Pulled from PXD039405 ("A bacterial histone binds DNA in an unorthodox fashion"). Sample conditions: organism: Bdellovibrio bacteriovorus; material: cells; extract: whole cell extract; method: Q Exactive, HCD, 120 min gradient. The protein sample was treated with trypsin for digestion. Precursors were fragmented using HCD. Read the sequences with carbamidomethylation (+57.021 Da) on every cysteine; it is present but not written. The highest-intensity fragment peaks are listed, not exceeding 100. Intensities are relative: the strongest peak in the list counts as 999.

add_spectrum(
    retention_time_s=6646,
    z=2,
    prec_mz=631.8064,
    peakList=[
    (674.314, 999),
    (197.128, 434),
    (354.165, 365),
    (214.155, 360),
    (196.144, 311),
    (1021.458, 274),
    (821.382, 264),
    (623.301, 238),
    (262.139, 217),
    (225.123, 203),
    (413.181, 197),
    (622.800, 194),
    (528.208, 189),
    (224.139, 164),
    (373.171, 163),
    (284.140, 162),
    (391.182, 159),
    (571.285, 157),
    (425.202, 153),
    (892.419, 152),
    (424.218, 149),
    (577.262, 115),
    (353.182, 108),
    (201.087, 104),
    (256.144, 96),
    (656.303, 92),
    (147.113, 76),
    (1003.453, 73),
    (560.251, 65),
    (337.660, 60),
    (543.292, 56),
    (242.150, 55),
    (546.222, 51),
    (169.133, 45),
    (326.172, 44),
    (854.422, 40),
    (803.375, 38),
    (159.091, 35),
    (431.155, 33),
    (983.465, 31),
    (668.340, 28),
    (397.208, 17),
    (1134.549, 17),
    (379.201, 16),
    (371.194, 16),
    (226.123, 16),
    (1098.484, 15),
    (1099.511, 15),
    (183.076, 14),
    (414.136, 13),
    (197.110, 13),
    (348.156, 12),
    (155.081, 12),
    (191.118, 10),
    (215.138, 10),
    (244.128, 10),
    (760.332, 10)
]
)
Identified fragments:
* 147.113 = y_1
* 262.139 = y_2
* 391.182 = y_3
* 577.262 = y_4
* 674.314 = y_5
* 337.660 = y_5^2
* 821.382 = y_6
* 892.419 = y_7
* 1021.458 = y_8
* 1134.549 = y_9
* 242.150 = b_2
* 371.194 = b_3
* 244.128 = y_2-H2O
* 373.171 = y_3-H2O
* 656.303 = y_5-H2O
* 803.375 = y_6-H2O
* 1003.453 = y_8-H2O
* 224.139 = b_2-H2O
* 225.123 = b_2-NH3
* 353.182 = b_3-H2O
* 354.165 = b_3-NH3
* 424.218 = b_4-H2O
* 425.202 = b_4-NH3
* 571.285 = b_5-H2O
* 668.340 = b_6-H2O
* 854.422 = b_7-H2O
* 983.465 = b_8-H2O
* 1098.484 = b_9-H2O
* 214.155 = a_2
* 622.800 = prec-H2O^2
* 183.076 = EA-H2O internal
* 201.087 = EA internal
* 256.144 = PW-CO internal
* 284.140 = PW internal
* 348.156 = EAF internal
* 413.181 = PWE internal
* 431.155 = WED internal
* 528.208 = PWED internal
* 560.251 = FPWE internal
* 159.091 = immonium W
* 623.301 = prec-H2O^2 iso1
Proposed sequence: QIEAFPWEDK
P(correct): 99%
Elemental formula: C59H83N13O18 | Bond coverage: 9 of 9 | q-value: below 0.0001 | Residues the ladder does not order: none